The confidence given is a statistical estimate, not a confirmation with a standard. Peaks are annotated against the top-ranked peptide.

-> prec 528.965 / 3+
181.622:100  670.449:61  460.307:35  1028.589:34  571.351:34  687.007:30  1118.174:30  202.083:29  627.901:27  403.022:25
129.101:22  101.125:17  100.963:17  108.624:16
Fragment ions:
m/z 460.307: y4
m/z 670.449: y6 +PL
m/z 1028.589: y9 +DKD
m/z 571.351: y10 2+ +I
m/z 202.083: b2 +NS
m/z 129.101: y1-H2O
Shortlist:
1. NSELIDKDPLTLVK (90%)
PTMs: none
Formula: C70H121N17O24
Explained intensity: 45%
Backbone bonds with an ion: 5 of 13
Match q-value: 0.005
Observed mass: 1583.873 Da
Stretches of unproven order: N1-S2, E3-L4, D6-D8, P9-L10, T11-K14

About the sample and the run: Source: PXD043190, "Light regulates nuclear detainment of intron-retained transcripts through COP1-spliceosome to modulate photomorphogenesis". Sample from Arabidopsis thaliana. The enzyme used for digestion was trypsin. Instrument = Orbitrap Fusion; fragmentation = HCD.